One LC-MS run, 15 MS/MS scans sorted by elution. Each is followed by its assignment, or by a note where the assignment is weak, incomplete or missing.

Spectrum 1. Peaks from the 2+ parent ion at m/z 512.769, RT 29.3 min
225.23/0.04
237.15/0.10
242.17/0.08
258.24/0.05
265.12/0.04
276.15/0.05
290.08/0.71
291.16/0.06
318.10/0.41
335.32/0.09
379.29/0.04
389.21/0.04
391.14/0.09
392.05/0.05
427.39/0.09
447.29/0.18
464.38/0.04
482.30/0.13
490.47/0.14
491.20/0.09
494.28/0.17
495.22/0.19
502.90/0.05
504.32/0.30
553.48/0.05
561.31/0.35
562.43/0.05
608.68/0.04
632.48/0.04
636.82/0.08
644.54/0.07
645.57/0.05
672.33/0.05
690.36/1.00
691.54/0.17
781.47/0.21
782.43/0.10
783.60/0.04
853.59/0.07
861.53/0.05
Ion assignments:
  258.24 y2-H2O
  276.15 y2
  335.32 b2
  389.21 y3
  427.39 y7²⁺
  447.29 b3-NH3
  464.38 b3
  490.47 y4
  561.31 y5
  562.43 y5 iso1
  672.33 y6-H2O
  690.36 y6
  691.54 y6 iso1
  853.59 y7
  861.53 b7-NH3
ID: (carb)-KYEATLEK
Estimated confidence: low
Other contenders: K(carb)YEATLEK, very low

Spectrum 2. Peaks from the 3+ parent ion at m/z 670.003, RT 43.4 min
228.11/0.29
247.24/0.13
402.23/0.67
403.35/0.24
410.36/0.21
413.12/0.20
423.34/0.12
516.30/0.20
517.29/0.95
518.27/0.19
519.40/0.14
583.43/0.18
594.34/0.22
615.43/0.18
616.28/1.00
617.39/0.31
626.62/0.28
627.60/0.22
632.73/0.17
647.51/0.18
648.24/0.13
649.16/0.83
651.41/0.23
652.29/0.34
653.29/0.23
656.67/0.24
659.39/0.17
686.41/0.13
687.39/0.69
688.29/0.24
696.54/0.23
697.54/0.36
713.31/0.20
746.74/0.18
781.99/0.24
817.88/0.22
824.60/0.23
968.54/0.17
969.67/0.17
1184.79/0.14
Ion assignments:
  228.11 b2
  402.23 y4
  403.35 y4 iso1
  517.29 y5
  518.27 y5 iso1
  594.34 y17³⁺
  616.28 y6
  617.39 y6 iso1
  652.29 b12-H2O²⁺
  656.67 y13²⁺
  687.39 y7
  688.29 y7 iso1
  713.31 y14²⁺
  746.74 b14²⁺
  781.99 y15²⁺
  817.88 y16²⁺
  968.54 y10
ID: INM(ox)AHLC(cam)IAGSHAVN(deam)GVAR
Estimated confidence: high
Other contenders: none found
Matched intensity: 56%

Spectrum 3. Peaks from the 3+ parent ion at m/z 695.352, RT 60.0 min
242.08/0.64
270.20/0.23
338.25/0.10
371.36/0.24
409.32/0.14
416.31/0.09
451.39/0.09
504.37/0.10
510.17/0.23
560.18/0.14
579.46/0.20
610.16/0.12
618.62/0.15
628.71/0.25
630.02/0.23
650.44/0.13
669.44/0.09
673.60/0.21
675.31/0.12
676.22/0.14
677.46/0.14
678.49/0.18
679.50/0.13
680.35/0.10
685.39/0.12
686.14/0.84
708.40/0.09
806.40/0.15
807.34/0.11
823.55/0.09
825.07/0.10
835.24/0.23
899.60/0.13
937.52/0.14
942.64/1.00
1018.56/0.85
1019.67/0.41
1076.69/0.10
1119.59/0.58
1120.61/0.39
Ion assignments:
  270.20 b3-H2O
  338.25 y2
  409.32 y3
  416.31 b4
  504.37 y4-H2O
  579.46 y5
  618.62 y10²⁺
  675.31 b6-H2O
  708.40 y6
  806.40 y7-NH3
  823.55 y7
  835.24 y14²⁺
  937.52 y8
  942.64 y16²⁺
ID: SLSQNYGVLK(cam)NDEGIAYR
Estimated confidence: low
Other contenders: none found

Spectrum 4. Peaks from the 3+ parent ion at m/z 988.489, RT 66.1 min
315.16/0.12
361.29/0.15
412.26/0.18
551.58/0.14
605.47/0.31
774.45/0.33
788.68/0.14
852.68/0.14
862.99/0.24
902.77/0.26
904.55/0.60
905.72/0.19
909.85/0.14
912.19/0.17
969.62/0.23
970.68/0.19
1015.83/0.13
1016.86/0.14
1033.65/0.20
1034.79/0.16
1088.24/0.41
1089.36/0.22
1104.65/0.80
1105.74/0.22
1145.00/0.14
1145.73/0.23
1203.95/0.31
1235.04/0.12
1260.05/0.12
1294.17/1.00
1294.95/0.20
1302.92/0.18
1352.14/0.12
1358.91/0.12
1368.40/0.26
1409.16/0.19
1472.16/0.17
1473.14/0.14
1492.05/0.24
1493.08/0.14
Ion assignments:
  361.29 y3
  605.47 y5
  788.68 b7
  852.68 y15²⁺
  904.55 y8
  905.72 y8 iso1
  912.19 y25³⁺
  1033.65 y9
  1034.79 y9 iso1
  1088.24 y20²⁺
  1104.65 y10
  1105.74 y10 iso1
  1203.95 y11
  1358.91 b13
  1409.16 b26²⁺ or y26-H2O²⁺
  1472.16 b14
  1473.14 b14 iso1
  1492.05 y13
  1493.08 y13 iso1
ID: KTFPTVNPSTGEVIC(cam)QVAEGNKEDVDK at M+1
Estimated confidence: moderate
Other contenders: KTFPTVNPSTGEVIC(cam)Q(deam)VAEGNKEDVDK, very low

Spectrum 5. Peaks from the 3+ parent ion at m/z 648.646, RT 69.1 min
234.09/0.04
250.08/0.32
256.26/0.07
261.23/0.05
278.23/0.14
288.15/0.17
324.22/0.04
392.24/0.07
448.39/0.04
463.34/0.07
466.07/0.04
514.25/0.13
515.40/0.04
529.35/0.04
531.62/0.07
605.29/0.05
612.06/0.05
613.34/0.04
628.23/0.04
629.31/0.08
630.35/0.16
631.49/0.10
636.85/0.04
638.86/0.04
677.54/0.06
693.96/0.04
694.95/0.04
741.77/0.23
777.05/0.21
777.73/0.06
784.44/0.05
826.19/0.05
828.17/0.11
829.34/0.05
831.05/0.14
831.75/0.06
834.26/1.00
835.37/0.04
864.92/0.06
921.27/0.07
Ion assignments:
  250.08 a2
  278.23 b2
  288.15 y2
  392.24 b3
  463.34 b4
  514.25 y4
  515.40 y4 iso1
  531.62 y8²⁺
  677.54 y10²⁺
  741.77 y11²⁺
  777.05 y12²⁺
  834.26 y13²⁺
ID: (cam)-GYNAQEYYDRIPELR
Estimated confidence: moderate
Other contenders: none found

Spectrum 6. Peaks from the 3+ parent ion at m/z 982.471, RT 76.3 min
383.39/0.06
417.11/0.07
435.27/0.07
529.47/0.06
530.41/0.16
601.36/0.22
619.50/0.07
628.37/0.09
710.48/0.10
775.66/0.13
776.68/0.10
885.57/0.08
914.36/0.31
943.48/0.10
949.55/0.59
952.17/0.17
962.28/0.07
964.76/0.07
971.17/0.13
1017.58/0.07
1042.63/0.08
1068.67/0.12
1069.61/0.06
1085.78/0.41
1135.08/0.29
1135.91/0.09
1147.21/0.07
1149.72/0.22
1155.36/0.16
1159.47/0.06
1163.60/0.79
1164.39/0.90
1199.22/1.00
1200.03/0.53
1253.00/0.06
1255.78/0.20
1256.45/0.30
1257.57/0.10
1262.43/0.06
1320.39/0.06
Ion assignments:
  435.27 b4
  530.41 b5-H2O
  601.36 b6-H2O
  619.50 b6
  710.48 y6
  775.66 b8 or y14-H2O²⁺
  885.57 y16²⁺
  914.36 y17²⁺
  1068.67 y9
  1069.61 y9 iso1
  1085.78 y20²⁺
  1135.08 y21²⁺
  1163.60 y22²⁺
  1199.22 y23²⁺
  1255.78 y24²⁺
  1320.39 y25²⁺
ID: FASEIAGVDDLGTTGRGNDMQVGTYIEK at M+1
Estimated confidence: high
Other contenders: none found
Matched intensity: 49%

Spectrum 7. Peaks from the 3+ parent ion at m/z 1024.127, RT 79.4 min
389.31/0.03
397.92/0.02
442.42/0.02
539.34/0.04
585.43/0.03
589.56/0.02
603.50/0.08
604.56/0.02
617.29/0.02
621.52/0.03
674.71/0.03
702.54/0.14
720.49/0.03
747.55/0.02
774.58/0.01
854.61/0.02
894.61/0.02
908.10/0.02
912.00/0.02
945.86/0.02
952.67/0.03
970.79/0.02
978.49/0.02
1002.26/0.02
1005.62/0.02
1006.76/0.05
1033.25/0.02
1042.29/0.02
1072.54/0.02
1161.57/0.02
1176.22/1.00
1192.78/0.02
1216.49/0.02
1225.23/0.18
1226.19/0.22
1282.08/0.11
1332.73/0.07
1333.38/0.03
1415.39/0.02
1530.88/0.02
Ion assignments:
  603.50 b6-H2O or y14-H2O³⁺
  621.52 b6
  702.54 b7-H2O
  720.49 b7
  747.55 y6-H2O
  1005.62 y8-NH3
  1176.22 y20²⁺
  1282.08 y22²⁺
ID: YDGATIVPGDQGADYQHFIQQ(deam)C(cam)TDDVR
Estimated confidence: low
Other contenders: YDGATIVPGDQGADYQHFIQ(deam)QC(cam)TDDVR, very low; YDGATIVPGDQGADYQ(deam)HFIQQC(cam)TDDVR, very low

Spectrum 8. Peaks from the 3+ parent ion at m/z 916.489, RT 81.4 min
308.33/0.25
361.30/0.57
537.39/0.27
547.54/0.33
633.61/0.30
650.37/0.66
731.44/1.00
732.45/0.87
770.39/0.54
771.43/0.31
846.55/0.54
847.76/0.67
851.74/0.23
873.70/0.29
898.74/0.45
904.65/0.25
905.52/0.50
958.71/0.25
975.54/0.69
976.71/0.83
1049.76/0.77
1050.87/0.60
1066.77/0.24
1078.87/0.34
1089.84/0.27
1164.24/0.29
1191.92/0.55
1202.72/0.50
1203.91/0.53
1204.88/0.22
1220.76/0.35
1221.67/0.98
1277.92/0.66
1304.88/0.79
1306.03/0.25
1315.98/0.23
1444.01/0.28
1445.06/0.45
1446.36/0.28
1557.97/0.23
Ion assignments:
  308.33 b3
  361.30 y3
  537.39 b5
  650.37 b6
  731.44 y7
  846.55 y8
  851.74 b8
  958.71 y9-NH3
  975.54 y9
  1049.76 y20²⁺
  1078.87 b10
  1191.92 b11
  1202.72 y11
  1220.76 y23²⁺
  1304.88 b12
  1306.03 b12 iso1
  1315.98 y12
  1444.01 y14
ID: GHLDNISNNLLIGAINIEN(deam)GKANSVR
Estimated confidence: low
Other contenders: GHLDNISNNLLIGAINIENGKAN(deam)SVR, very low

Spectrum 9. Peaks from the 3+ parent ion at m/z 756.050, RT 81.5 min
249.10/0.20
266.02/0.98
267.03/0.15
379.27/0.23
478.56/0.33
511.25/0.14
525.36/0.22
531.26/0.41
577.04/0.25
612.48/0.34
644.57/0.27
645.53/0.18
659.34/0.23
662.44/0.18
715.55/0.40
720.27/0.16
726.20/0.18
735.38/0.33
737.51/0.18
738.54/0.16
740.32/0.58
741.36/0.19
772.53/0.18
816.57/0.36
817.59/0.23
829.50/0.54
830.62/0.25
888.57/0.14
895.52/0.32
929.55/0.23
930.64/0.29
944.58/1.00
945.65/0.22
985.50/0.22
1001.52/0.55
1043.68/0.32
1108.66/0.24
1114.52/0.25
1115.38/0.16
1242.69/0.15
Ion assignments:
  266.02 b2
  379.27 b3
  531.26 y4
  577.04 b9²⁺
  612.48 b10²⁺
  659.34 y5
  740.32 b6
  741.36 b6 iso1
  772.53 y6
  829.50 y7
  830.62 y7 iso1
  944.58 y8 or y16²⁺
  1043.68 y9
  1114.52 y10
  1115.38 y10 iso1
  1242.69 y11
ID: (cam)-AHLVFDFHQAVDGLQEVQR
Estimated confidence: low
Other contenders: AH(cam)LVFDFHQAVDGLQEVQR, very low

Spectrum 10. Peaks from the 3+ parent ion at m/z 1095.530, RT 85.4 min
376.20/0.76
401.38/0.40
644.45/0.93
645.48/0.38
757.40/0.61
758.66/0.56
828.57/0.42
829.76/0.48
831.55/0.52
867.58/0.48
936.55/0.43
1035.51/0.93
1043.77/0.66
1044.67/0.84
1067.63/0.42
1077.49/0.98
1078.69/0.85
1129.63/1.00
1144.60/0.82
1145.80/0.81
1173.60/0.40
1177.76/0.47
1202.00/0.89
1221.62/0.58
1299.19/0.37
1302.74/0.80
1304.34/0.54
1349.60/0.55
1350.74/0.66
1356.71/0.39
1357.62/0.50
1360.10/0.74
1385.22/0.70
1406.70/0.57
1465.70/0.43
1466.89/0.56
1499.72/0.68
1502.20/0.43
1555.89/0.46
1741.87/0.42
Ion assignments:
  401.38 y3
  644.45 y5
  645.48 y5 iso1
  757.40 y6
  828.57 y7
  829.76 y16²⁺
  1043.77 y9
  1144.60 y10
  1177.76 y22²⁺
  1299.19 y24²⁺
  1302.74 y12
  1356.71 y25²⁺
  1385.22 b27²⁺
  1465.70 y27²⁺
  1555.89 b30²⁺
ID: AVLASMDNENMHTPDIGGQ(deam)GTTSQAIQDIIR
Estimated confidence: very low
Other contenders: AVLASMDN(deam)ENMHTPDIGGQGTTSQAIQDIIR, very low; AVLASMDNEN(deam)MHTPDIGGQGTTSQAIQDIIR, very low

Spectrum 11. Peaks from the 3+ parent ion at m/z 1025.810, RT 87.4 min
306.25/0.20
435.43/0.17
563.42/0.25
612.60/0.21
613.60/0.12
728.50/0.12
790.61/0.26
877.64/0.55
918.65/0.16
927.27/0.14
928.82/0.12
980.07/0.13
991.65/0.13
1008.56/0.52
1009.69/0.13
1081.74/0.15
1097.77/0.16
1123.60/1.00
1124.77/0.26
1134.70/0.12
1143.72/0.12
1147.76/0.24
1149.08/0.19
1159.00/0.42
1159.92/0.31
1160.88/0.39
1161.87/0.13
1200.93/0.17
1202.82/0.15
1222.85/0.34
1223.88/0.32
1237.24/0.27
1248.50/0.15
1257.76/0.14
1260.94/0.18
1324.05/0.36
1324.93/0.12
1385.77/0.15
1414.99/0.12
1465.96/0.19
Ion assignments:
  306.25 y2
  435.43 y3
  563.42 y4
  790.61 y6
  877.64 y7
  927.27 b16²⁺
  991.65 y8-NH3
  1008.56 y8
  1009.69 y8 iso1
  1123.60 y9
  1124.77 y9 iso1
  1147.76 b10
  1222.85 y10
  1223.88 y10 iso1
  1260.94 b11
  1465.96 y12
ID: LKEAQNTC(cam)AMLTTFNEVDMSNIQEMR at M+1
Estimated confidence: moderate
Other contenders: none found

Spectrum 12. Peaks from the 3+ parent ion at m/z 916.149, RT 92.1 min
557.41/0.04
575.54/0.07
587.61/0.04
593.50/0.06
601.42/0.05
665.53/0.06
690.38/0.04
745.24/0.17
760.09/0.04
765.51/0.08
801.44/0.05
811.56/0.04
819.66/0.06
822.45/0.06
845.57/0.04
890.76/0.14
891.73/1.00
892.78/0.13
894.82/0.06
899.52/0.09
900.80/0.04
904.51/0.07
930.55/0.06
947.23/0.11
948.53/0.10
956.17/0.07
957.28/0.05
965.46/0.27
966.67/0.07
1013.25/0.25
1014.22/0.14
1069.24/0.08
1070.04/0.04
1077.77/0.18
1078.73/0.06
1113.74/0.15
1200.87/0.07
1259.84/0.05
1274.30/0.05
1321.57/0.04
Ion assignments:
  593.50 b6
  665.53 y6
  745.24 y13²⁺
  891.73 y16²⁺
  947.23 y17-H2O²⁺
  948.53 b9-NH3
  956.17 y17²⁺
  965.46 b9
  1013.25 y18²⁺
  1077.77 y19²⁺
ID: SLFSSAENEPPVPLVGN(deam)WRPPQPVK
Estimated confidence: very low
Other contenders: SLFSSAENEPPVPLVGNWRPPQ(deam)PVK, very low

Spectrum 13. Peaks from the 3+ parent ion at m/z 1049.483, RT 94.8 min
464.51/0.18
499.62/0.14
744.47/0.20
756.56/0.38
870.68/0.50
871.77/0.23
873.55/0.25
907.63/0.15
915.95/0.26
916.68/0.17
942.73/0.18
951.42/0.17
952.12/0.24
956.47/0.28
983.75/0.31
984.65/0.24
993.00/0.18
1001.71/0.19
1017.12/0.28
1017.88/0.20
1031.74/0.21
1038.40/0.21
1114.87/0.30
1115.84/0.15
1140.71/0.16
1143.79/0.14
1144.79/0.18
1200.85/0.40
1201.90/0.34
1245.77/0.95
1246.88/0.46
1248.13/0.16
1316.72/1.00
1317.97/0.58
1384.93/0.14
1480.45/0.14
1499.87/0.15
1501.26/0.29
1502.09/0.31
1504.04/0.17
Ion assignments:
  464.51 y4
  744.47 b6
  756.56 y6
  870.68 y7
  871.77 y7 iso1
  873.55 b7
  942.73 y17-H2O²⁺
  983.75 y8
  993.00 y26³⁺
  1001.71 b8
  1017.12 y18²⁺
  1114.87 b9
  1115.84 b9 iso1
  1143.79 y9
  1200.85 y10
  1201.90 y10 iso1
  1245.77 b10
  1246.88 b10 iso1
  1499.87 y13-NH3
  1502.09 b13
ID: (cam)-LTEDEVEKLMAGQEDSNGC(cam)INYEAFVK
Estimated confidence: low
Other contenders: LTE(cam)DEVEKLMAGQEDSNGC(cam)INYEAFVK, very low; LTEDE(cam)VEKLMAGQEDSNGC(cam)INYEAFVK, very low; LTED(cam)EVEKLMAGQEDSNGC(cam)INYEAFVK, very low

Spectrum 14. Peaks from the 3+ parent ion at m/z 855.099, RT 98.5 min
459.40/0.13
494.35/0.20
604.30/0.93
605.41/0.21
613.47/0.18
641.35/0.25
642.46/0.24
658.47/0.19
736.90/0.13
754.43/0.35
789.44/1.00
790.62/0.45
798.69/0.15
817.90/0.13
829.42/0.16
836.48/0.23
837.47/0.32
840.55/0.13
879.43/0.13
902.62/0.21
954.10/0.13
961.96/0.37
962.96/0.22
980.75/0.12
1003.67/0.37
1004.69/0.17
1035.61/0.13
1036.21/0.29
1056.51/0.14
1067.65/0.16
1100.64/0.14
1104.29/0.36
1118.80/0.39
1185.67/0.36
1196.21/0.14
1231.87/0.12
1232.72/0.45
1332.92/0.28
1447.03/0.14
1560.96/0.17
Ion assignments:
  494.35 b4
  604.30 y5
  605.41 y5 iso1
  613.47 a5
  641.35 b5
  754.43 b6
  789.44 y6
  790.62 y6 iso1
  902.62 y7
  961.96 y16²⁺
  980.75 b16²⁺
  1003.67 y8
  1004.69 y8 iso1
  1035.61 y17²⁺
  1100.64 y9-H2O
  1104.29 y18²⁺
  1118.80 y9
  1185.67 b10
  1231.87 y10
  1332.92 b11
  1560.96 b13
ID: LNEHFLNTTDFLDTIK(cam)SNLDR
Estimated confidence: moderate
Other contenders: none found

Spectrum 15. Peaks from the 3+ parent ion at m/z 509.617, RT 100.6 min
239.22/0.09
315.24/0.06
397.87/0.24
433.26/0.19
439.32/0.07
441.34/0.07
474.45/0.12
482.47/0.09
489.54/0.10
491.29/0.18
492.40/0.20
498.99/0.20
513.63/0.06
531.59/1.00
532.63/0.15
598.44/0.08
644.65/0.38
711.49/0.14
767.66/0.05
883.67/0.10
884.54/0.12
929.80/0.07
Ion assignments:
  397.87 b7-H2O²⁺
  433.26 b8-H2O²⁺
  474.45 y4
  498.99 b9²⁺
  513.63 y5-H2O
  531.59 y5
  532.63 y5 iso1
  598.44 b5
  644.65 y6
  711.49 b6
  883.67 b8
  929.80 y9
ID: (carb)-HGC(cam)TVLTALGTILK
Estimated confidence: moderate
Other contenders: none found

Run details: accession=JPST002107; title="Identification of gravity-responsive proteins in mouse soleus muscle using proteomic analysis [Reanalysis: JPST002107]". The material is from Mus musculus. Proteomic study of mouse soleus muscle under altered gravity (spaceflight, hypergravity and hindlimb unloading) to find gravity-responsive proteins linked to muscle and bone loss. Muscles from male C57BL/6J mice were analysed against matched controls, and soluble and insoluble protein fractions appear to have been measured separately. Protein digestion was performed with trypsin. Instrument: LTQ Orbitrap Elite; fragmentation: CID. Fragment tolerance: 0.5 m/z.